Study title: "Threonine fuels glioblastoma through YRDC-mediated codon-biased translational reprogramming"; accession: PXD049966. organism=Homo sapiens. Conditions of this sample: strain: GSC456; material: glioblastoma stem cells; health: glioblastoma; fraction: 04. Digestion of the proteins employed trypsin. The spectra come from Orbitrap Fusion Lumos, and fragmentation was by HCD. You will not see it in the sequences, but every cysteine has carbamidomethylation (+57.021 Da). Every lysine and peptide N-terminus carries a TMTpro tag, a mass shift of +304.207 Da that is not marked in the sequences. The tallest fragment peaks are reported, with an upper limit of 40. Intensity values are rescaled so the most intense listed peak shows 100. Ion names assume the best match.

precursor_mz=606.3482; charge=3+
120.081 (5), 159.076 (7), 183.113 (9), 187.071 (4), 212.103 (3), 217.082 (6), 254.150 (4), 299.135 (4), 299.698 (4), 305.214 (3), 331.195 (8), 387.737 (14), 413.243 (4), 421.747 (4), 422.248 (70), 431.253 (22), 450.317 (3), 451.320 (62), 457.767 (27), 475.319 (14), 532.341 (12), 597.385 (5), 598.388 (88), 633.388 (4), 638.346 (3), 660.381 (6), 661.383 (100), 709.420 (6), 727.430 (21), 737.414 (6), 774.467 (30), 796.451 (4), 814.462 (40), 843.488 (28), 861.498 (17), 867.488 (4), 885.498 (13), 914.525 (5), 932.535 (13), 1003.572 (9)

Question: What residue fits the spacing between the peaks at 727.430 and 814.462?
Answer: A residue mass of 87.032, that of serine (S), matches the observed gap of 87.032.

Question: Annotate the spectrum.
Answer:
- y1, 451.320
- y2, 598.388
- y2++, 299.698
- y3, 727.430
- y4, 814.462
- y5, 885.498
- b2, 475.319
- b3, 532.341
- b4, 661.383
- b5, 774.467
- b6, 861.498
- b7, 932.535
- b8, 1003.572
- y3-H2O, 709.420
- y4-H2O, 796.451
- y5-H2O, 867.488
- b6-H2O, 843.488
- b7-H2O, 914.525
- a4, 633.388
- int. SA, 159.076
- int. GE, 187.071
- int. SE, 217.082
- F immonium, 120.081
- intact tag, 305.214

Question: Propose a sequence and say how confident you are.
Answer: GLGEISAASEFK (0.99)

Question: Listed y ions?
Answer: y1, y2, y3, y4 and y5.

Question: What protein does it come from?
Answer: Neural cell adhesion molecule 1 (NCAM1, P13591), residues 593 to 604.

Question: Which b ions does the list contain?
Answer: b2, b3, b4, b5, b6, b7 and b8.

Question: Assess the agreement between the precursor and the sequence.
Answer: The expected m/z is 606.3482, making the error 0.0 ppm.